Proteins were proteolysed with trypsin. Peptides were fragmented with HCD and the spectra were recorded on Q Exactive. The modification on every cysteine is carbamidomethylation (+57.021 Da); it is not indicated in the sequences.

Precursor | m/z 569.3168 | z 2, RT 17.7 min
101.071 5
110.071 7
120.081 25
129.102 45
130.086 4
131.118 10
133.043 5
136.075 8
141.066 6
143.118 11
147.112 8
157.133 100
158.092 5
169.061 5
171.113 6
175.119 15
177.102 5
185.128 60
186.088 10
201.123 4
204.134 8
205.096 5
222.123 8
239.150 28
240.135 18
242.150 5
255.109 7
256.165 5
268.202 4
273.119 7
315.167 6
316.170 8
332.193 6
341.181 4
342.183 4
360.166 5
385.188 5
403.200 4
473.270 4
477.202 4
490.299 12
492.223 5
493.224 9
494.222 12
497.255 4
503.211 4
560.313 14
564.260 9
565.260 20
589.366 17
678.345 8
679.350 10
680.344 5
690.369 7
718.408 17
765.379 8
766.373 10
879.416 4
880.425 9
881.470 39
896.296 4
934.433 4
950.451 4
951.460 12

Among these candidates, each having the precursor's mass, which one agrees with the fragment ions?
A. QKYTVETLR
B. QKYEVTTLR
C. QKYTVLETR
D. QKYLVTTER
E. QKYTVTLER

Answer: B
The counts of b and y ions that match are 3 for A, 5 for B, 3 for C, 3 for D and 3 for E.

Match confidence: 99%
Ions assigned:
175.119 → y1
490.299 → y4
589.366 → y5
718.408 → y6
881.470 → y7
158.092 → y1-NH3
473.270 → y4-NH3
239.150 → b2-H2O
240.135 → b2-NH3
403.200 → b3-NH3
101.071 → a1
560.313 → prec-H2O++
136.075 → immonium Y